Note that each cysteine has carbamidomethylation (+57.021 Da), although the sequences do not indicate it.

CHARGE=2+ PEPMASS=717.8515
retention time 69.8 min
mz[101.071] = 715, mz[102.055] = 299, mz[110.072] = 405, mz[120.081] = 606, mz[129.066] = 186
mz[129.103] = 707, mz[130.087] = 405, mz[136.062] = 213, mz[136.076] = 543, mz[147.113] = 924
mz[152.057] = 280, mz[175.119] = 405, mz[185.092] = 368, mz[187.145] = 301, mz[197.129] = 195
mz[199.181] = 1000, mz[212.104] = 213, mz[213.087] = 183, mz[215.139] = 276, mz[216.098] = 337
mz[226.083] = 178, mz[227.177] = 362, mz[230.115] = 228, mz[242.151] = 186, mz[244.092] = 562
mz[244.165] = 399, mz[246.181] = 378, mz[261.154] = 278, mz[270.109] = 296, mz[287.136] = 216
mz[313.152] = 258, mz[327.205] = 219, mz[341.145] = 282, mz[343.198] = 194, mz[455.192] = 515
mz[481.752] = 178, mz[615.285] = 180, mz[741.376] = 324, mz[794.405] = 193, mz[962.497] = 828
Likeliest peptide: QTGADPATNFADVK
P(correct): 0.90
Next best: none in contention
Calculated monoisotopic mass: 1433.6787 Da | Mass error: +6.8 ppm | Matched intensity: 55% | Cleavages seen: 6 of 13 | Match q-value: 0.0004
Fragment assignments: {"a1+": 101.07, "imm F": 120.08, "internal GA": 129.07, "y1-H2O+": 129.10, "y1-NH3+": 130.09, "y1+": 147.11, "b2-H2O+": 212.10, "b2-NH3+": 213.09, "internal TN": 216.10, "b2+": 230.12, "internal GAD": 244.09, "y2+": 246.18, "b3-NH3+": 270.11, "b3+": 287.14, "b4-NH3+": 341.15, "y3-H2O+": 343.20, "b5-H2O+": 455.19, "y9++": 481.75, "y7+": 794.41, "y9+": 962.50}

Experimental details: Species in the dataset: Caenorhabditis elegans and Homo sapiens. The enzyme used for digestion was trypsin. Spectra were acquired by HCD fragmentation; the instrument was Q Exactive HF.